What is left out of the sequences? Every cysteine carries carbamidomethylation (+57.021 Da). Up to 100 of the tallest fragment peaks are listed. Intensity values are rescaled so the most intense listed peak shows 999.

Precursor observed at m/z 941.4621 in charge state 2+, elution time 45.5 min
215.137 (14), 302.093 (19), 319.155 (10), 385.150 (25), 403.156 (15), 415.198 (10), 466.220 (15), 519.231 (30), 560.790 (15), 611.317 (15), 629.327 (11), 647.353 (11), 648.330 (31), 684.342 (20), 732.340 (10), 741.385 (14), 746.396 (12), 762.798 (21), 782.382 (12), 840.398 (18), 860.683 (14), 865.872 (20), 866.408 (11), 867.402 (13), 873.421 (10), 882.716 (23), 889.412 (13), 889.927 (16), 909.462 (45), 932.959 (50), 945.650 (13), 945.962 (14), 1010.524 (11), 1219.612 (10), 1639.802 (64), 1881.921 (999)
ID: EICLLDQTYVKAEDGK (confidence 0.90)
Theoretical neutral mass: 1880.9190 Da
Precursor mass error: -5.0 ppm
Matched intensity: 20%
Bonds covered: 8 of 15
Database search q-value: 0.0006
Observed mass: 1880.910 Da
Residues whose order the peaks leave open: E1-I2, D6-Q7, V10-K11, A12-E13, D14-K16
Ion assignments:
a2 215.14
y3 319.16
b3-H2O 385.15
b3 403.16
y5 519.23
y10-H2O^2 560.79
b5-H2O 611.32
b5 629.33
y7 746.40
b13^2 782.38
y8 909.46
p-NH3^2 932.96
y9 1010.52
y14 1639.80

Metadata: Peptides were generated by digestion with trypsin.